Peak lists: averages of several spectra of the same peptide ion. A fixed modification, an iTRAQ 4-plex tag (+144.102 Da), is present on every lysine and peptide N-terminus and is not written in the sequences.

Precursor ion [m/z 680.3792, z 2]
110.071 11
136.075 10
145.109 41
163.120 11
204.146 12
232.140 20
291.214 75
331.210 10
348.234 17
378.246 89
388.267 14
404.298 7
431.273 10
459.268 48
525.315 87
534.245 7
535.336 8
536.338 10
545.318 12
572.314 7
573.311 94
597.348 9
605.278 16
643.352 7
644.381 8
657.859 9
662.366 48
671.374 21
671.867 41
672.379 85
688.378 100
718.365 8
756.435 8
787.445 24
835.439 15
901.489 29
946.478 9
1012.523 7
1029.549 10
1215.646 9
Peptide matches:
1. SVQNVYFSK (confidence 0.99)
Mods: only the fixed ones
Elemental formula: C57[13C]6H98N14[15N]2O17
Calculated monoisotopic mass: 1358.7438 Da
Share of listed intensity explained: 80%
Order not fixed by the main ion series: none
Marked peaks:
291.21	y1
378.25	y2
525.32	y3
688.38	y4
787.45	y5
901.49	y6
1029.55	y7
232.14	b1
331.21	b2
459.27	b3
573.31	b4
672.38	b5
835.44	b6
1012.52	y7-NH3
204.15	a1
431.27	a3
545.32	a4
644.38	a5
671.37	parent-H2O^2
671.87	parent-NH3^2
136.08	imm Y
145.11	cleaved tag

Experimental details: Sample source (organism): Plasmodium falciparum. Fragmentation = HCD.